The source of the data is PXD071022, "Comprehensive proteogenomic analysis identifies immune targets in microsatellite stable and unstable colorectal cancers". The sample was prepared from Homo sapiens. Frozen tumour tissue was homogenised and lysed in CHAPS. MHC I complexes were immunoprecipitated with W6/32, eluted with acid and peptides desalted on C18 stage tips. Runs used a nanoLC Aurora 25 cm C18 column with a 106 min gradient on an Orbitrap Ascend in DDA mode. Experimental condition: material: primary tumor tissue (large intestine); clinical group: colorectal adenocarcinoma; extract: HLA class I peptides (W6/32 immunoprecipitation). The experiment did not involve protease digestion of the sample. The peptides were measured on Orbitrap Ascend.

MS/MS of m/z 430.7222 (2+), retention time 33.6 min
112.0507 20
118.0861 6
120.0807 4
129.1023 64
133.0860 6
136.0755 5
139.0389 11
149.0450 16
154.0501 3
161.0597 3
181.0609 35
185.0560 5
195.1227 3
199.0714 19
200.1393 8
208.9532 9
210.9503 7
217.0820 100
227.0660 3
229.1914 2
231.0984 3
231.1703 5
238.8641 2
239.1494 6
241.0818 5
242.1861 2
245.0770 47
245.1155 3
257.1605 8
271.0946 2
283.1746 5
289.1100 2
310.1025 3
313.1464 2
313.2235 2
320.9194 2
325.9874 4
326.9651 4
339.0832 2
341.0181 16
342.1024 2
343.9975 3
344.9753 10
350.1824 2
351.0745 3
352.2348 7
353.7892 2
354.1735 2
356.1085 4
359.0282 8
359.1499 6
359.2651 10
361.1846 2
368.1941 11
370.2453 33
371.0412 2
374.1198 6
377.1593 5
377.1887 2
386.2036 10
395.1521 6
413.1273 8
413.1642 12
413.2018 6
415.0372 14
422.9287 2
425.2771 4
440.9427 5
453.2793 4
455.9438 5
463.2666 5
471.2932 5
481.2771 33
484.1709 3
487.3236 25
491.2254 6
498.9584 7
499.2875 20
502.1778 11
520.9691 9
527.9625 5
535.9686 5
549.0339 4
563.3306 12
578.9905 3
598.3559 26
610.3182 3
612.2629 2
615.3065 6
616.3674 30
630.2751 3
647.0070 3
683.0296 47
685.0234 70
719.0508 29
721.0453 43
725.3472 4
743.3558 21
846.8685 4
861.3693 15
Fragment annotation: 118.0861 [y1]; 217.0820 [a2]; 227.0660 [b2-18]; 231.1703 [y2]; 245.0770 [b2]; 257.1605 [int. GAK]; 313.2235 [int. AKI]; 356.1085 [b3-18]; 359.2651 [y3]; 370.2453 [int. GAKI]; 374.1198 [b3]; 386.2036 [int. EGAK]; 413.1273 [b4-18]; 484.1709 [b5-18]; 487.3236 [y5]; 502.1778 [b5]; 598.3559 [y6-18]; 612.2629 [b6-18]; 616.3674 [y6]; 630.2751 [b6]; 725.3472 [b7-18]; 743.3558 [b7]
Plausible peptides:
#1 DEEGAKIV, 75%
#2 EDEQKLV, 20%
Another sequence also explains some of the peaks.
Observed mass: 859.430 Da